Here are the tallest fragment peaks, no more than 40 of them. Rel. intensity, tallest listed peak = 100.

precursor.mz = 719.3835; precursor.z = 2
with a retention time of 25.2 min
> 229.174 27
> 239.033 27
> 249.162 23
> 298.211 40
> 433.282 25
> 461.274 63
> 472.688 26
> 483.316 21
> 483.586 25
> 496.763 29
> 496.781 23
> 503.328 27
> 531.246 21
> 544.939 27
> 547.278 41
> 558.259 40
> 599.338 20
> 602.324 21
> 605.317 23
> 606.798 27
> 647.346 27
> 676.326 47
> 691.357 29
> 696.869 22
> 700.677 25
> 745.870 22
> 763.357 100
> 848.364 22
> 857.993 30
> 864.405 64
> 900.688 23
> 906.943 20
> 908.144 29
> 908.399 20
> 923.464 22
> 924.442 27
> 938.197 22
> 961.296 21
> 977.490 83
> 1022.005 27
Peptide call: LLAYLTSESSRPT
Est. probability: 99%
Runners-up: -
PTMs: none
Molecular formula: C63H104N16O22
Monoisotopic mass: 1436.7511 Da
Matched intensity: 38%
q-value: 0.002
Source protein: Pregnancy zone protein (Pzp, Q61838)
Location: 1226-1238
Taxon: Mus musculus
Neutral mass: 1436.752 Da
Peaks accounted for:
> 229.174 27 unassigned
> 239.033 27 unassigned
> 249.162 23 unassigned
> 298.211 40 b3
> 433.282 25 a4
> 461.274 63 b4
> 472.688 26 unassigned
> 483.316 21 unassigned
> 483.586 25 unassigned
> 496.763 29 unassigned
> 496.781 23 unassigned
> 503.328 27 unassigned
> 531.246 21 unassigned
> 544.939 27 unassigned
> 547.278 41 y5
> 558.259 40 unassigned
> 599.338 20 unassigned
> 602.324 21 b11-H2O++
> 605.317 23 unassigned
> 606.798 27 unassigned
> 647.346 27 unassigned
> 676.326 47 y6
> 691.357 29 unassigned
> 696.869 22 unassigned
> 700.677 25 unassigned
> 745.870 22 unassigned
> 763.357 100 y7
> 848.364 22 unassigned
> 857.993 30 unassigned
> 864.405 64 y8
> 900.688 23 unassigned
> 906.943 20 unassigned
> 908.144 29 unassigned
> 908.399 20 unassigned
> 923.464 22 unassigned
> 924.442 27 unassigned
> 938.197 22 unassigned
> 961.296 21 unassigned
> 977.490 83 y9
> 1022.005 27 unassigned

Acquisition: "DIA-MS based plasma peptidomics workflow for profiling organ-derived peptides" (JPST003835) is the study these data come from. Taxonomy: Mus musculus. Sample details: material: plasma; extract: endogenous peptide extract. Measurement was carried out with no protease digestion. Spectrometer: timsTOF HT.